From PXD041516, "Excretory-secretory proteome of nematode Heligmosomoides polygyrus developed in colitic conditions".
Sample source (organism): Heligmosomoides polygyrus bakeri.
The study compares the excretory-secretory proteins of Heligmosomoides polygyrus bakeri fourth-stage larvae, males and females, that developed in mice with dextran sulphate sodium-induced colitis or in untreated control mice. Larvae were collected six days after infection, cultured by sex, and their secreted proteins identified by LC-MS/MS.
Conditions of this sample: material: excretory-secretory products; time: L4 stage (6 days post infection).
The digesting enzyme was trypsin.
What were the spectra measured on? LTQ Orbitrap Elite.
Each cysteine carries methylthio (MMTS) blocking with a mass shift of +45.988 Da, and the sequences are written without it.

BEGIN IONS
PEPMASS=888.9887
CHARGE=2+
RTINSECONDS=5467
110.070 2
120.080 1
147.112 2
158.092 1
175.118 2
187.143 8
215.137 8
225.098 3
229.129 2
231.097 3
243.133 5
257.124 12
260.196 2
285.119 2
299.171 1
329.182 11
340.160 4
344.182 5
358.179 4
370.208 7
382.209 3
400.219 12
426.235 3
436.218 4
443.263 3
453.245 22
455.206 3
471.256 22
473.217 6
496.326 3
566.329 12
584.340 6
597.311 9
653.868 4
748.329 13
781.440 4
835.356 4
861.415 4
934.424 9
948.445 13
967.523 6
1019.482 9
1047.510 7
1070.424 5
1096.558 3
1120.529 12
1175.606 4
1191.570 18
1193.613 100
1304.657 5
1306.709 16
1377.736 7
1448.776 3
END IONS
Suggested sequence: TINAALPEGEGDLHVLK
Conf.: 90%
PTMs: none
Molecular formula: C78H129N21O26
Theoretical neutral mass: 1775.9418 Da
Error: +11.9 ppm
Backbone bonds with an ion: 10 of 16
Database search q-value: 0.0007
Protein match: ZP domain-containing protein (HPBE_LOCUS6193, A0A3P7Y3L6)
Protein positions: 400-416
Protein's organism: Heligmosomoides polygyrus
Fragment assignments: 110.070 Imm-H | 147.112 y1 | 187.143 a2 | 215.137 b2 | 257.124 internal NAA | 260.196 y2 | 299.171 internal INA | 329.182 b3 | 370.208 internal INAA | 382.209 b4-18 | 400.219 b4 | 443.263 a5 | 453.245 b5-18 | 471.256 b5 | 496.326 y4 | 566.329 b6-18 | 584.340 b6 | 597.311 y11^2+ | 967.523 y9 | 1096.558 y10 | 1175.606 y11-18 | 1193.613 y11 | 1306.709 y12 | 1377.736 y13 | 1448.776 y14